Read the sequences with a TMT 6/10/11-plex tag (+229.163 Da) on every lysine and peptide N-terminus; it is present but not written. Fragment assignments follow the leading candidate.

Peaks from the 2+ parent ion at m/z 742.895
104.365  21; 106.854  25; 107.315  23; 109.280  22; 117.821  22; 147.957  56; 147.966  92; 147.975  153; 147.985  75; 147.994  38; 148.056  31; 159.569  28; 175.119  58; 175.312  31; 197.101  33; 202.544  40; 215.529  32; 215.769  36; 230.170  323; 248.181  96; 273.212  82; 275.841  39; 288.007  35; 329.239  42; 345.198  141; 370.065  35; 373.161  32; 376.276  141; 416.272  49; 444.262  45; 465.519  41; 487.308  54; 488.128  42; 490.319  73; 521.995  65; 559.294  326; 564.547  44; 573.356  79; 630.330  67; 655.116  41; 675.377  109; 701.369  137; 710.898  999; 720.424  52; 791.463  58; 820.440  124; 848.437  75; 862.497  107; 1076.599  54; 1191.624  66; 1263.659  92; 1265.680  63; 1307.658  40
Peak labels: 376.276: y1; 490.319: y2; 345.198: b1; 444.262: b2; 559.294: b3; 630.330: b4; 701.369: b5; 848.437: b6; 573.356: y3-64; 720.424: y4-64; 791.463: y5-64; 862.497: y6-64; 1076.599: y8-64; 416.272: a2; 820.440: a6; 710.898: p-64^2; 230.170: tag ion
Ranked matches:
1. DVDAAFM[Oxidation]NK - 95%
Observed mass: 1483.775 Da; Residues the ladder does not order: none

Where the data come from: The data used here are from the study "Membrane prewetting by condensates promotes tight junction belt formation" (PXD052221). Sample from Canis lupus familiaris. Experimental condition: strain: MDCK-II. Digested with trypsin. The spectra were recorded on Orbitrap Fusion Lumos.